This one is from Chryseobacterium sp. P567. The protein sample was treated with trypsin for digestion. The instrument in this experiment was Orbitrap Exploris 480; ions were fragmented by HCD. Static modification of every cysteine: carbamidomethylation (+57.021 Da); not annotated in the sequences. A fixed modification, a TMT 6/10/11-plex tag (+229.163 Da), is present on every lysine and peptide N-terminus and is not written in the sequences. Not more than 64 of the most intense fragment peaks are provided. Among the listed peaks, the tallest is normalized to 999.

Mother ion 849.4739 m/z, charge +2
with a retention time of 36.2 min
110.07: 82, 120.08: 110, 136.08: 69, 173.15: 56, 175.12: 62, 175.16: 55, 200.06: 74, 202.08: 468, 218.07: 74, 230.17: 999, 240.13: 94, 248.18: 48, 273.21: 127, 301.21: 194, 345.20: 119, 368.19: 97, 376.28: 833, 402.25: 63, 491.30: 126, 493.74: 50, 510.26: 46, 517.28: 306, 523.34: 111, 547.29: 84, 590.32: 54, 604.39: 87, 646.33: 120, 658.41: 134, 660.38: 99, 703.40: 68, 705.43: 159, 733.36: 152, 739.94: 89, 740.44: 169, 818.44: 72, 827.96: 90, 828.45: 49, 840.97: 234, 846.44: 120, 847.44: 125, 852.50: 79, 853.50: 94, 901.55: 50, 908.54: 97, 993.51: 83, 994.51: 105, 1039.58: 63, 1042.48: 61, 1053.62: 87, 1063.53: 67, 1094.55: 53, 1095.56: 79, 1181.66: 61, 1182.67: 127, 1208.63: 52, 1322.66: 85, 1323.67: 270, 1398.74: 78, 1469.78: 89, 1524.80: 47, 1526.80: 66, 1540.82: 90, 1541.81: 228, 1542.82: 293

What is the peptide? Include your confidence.
ATDESLFTLDK
Confidence: near certain

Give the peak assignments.
120.08: imm(F); 230.17: whole tag; 273.21: a1; 301.21: b1; 376.28: y1; 402.25: b2; 491.30: y2; 517.28: b3; 604.39: y3; 646.33: b4; 705.43: y4; 733.36: b5; 818.44: a6; 840.97: prec-NH3++; 846.44: b6; 847.44: b6 M+1; 852.50: y5; 993.51: b7; 1094.55: b8; 1181.66: y8; 1322.66: b10

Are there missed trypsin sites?
No missed sites.

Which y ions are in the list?
y1, y2, y3, y4, y5 and y8.

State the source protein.
Ferritin (EG352_05005, A0A1Z3W1B4, Chryseobacterium indologenes), residues 153 to 163 (not unique: other genes encoding it, 3).